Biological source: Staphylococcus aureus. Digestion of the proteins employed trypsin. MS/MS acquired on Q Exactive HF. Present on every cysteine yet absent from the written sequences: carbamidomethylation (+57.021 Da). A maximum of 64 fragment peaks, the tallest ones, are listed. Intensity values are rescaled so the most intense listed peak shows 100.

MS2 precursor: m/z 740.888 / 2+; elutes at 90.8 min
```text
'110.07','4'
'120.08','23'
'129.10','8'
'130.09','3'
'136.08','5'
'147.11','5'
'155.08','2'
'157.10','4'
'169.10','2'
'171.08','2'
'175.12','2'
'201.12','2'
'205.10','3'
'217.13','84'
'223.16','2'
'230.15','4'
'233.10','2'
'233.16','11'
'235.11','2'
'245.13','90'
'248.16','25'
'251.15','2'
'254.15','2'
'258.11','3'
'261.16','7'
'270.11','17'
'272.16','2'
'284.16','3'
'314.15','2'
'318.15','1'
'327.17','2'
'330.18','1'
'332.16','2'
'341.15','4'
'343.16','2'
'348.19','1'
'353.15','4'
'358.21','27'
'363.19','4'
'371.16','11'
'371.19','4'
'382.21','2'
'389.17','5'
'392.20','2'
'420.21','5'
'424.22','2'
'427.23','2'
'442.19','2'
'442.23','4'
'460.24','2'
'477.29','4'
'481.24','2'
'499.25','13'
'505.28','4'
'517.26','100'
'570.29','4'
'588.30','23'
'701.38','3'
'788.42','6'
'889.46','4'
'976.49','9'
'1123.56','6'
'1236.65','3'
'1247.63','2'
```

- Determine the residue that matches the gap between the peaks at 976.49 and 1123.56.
  The gap amounts to 147.07; the matching residue is phenylalanine (F) at residue mass 147.07.

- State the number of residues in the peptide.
  Its length is 14 residues.

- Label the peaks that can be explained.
  120.08 -> Imm-F, 129.10 -> y1-H2O, 130.09 -> y1-NH3, 147.11 -> y1, 155.08 -> int PG, 169.10 -> int AP, 201.12 -> int SL, 217.13 -> a2, 230.15 -> y2-H2O, 233.16 -> int FL-CO, 235.11 -> int FS, 245.13 -> b2, 248.16 -> y2, 254.15 -> int SLA-H2O, 261.16 -> int FL, 270.11 -> int PGD, 272.16 -> int SLA, 330.18 -> int LFS-H2O, 341.15 -> int APGD, 348.19 -> int LFS, 358.21 -> b3, 363.19 -> y3, 371.16 -> int PGDT, 420.21 -> y4, 477.29 -> a4, 499.25 -> y5-H2O, 505.28 -> b4, 517.26 -> y5, 570.29 -> y6-H2O, 588.30 -> y6, 701.38 -> y7, 788.42 -> y8, 889.46 -> y9, 976.49 -> y10, 1123.56 -> y11, 1236.65 -> y12

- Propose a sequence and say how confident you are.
  PFLFSTSLAPGDTK
Estimated probability: 0.99

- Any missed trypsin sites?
  No missed cleavages.

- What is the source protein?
  Putative pyridoxal phosphate-dependent acyltransferase (SAV0550, P60121), residues 268 to 281.

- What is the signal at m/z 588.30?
  At m/z 588.30: y6, corresponding to the last 6 residues (APGDTK), charge 1+.

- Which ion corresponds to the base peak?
  m/z 517.26 represents y5, namely the last 5 residues (PGDTK), charge 1+.